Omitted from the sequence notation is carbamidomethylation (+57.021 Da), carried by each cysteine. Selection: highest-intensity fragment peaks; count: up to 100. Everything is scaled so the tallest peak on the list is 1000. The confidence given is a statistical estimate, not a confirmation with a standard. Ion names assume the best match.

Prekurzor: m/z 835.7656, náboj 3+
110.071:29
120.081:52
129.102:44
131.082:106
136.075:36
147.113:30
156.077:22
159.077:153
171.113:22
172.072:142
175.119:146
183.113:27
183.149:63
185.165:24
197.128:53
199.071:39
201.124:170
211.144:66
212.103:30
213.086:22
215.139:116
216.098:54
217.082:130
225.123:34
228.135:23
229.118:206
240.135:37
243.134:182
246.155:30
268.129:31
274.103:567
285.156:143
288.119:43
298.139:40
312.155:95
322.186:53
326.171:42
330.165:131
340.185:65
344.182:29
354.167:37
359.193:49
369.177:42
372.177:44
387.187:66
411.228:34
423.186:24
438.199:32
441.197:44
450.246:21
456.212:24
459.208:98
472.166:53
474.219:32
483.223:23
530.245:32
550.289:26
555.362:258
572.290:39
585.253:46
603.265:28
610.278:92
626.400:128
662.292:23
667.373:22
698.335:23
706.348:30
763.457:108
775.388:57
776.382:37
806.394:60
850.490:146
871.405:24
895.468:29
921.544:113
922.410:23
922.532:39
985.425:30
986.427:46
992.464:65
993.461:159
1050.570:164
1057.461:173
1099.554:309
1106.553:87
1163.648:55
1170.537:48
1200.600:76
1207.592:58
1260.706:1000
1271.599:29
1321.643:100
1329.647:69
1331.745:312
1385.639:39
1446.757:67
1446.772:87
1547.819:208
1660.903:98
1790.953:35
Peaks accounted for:
110.07: H immonium
131.08: a2
159.08: b2
175.12: y1
183.11: int LS-H2O
183.15: int PL-CO
197.13: int PV
199.07: int SE-H2O
201.12: int LS
211.14: int PL
215.14: int IT
217.08: int SE
225.12: int EL-H2O
229.12: int DL
243.13: int EL
246.16: y2
274.10: b3
288.12: int TDA
312.16: int LSE-H2O
326.17: int EIT-H2O
330.17: int LSE
340.19: int PLE
344.18: int EIT
354.17: int ELE-H2O
359.19: a4
369.18: b4-H2O
372.18: int ELE
387.19: b4
456.21: b5-H2O
459.21: int SELE
474.22: b5
555.36: y5
585.25: b6-H2O
603.27: b6
626.40: y6
698.34: b7-H2O
763.46: y7
850.49: y8
895.47: y17^2+
1050.57: y10
1163.65: y11
1260.71: y12
1331.75: y13
1446.77: y14
1547.82: y15
1660.90: y16
Candidate: SADLSELEITDAPLEASHAPVLAR
ID confidence: 99%
Mods: none; Calculated mass: 2504.2758 Da; Mass error: -0.3 ppm; Intensity explained: 65%; Bond coverage: 19 of 23; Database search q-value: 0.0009; Neutral mass: 2504.275 Da; Stretches of unproven order: S1-A2, E15-A16, P20-L22

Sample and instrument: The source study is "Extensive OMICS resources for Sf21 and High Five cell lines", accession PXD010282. The study's record names Spodoptera frugiperda and Trichoplusia ni. Conditions of this sample: strain: Sf21; material: cells; extract: tryptic peptides, high pH reversed-phase prefractionated; method: MaxQuant Andromeda peak list, HCD FTMS. The proteins were cleaved with trypsin. Processing: isotope clusters collapsed and converted to charge 1; other peaks left as measured.